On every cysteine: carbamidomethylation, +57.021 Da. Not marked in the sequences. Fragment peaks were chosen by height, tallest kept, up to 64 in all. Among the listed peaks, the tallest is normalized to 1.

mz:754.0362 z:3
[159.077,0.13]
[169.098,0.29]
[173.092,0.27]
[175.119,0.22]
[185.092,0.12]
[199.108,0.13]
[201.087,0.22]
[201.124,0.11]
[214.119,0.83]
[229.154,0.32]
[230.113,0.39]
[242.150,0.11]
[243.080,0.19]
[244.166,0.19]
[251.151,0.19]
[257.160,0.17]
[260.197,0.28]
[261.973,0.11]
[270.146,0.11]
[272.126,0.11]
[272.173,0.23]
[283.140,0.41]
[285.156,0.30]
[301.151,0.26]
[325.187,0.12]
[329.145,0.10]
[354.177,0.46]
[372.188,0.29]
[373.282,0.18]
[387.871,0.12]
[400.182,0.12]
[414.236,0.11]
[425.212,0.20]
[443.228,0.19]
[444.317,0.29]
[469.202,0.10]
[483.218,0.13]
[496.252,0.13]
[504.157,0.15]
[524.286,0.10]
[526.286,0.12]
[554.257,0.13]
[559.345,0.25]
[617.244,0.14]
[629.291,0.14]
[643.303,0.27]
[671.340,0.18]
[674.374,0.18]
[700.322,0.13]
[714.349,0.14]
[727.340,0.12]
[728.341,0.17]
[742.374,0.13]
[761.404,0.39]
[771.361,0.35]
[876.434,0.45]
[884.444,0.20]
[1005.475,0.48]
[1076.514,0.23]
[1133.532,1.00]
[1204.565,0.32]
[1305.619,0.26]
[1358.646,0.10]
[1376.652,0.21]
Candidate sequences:
1. AAAASAAEAGIATAGAEDSDDALLK	0.99
Mods: none | Formula: C93H154N26O39 | Calculated monoisotopic mass: 2259.0866 Da | Error: +0.1 ppm | Share of listed intensity explained: 67% | Cleavages seen: 20 of 24 | Protein: 26S proteasome non-ATPase regulatory subunit 4 (PSMD4, A0A8I3PB85) | Protein positions: 249-273 | Taxon: Canis lupus | Order taken from the database: A7-E8, L24-K25
Fragment assignments:
159.077: int(AS)
173.092: int(AT)
201.087: int(AE)
214.119: b_3
230.113: int(AAS)
242.150: int(AGI)
257.160: a_4
260.197: y_2
272.126: int(AAE)
285.156: b_4
301.151: int(AAAS)
329.145: int(AEAG)
354.177: b_5-H2O
372.188: b_5
373.282: y_3
425.212: b_6-H2O
443.228: b_6
444.317: y_4
496.252: b_7-H2O
559.345: y_5
643.303: b_8
674.374: y_6
714.349: b_9
761.404: y_7
771.361: b_10
876.434: y_8
884.444: b_11
1005.475: y_9
1076.514: y_10
1133.532: y_11
1204.565: y_12
1305.619: y_13
1358.646: y_14-H2O
1376.652: y_14

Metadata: The sample originates from Canis lupus familiaris. The sample: material: secretome (conditioned medium) of adipose-derived mesenchymal stem cells; medium: DMEM low glucose. Digestion protease: trypsin. Data acquired on Q Exactive Plus.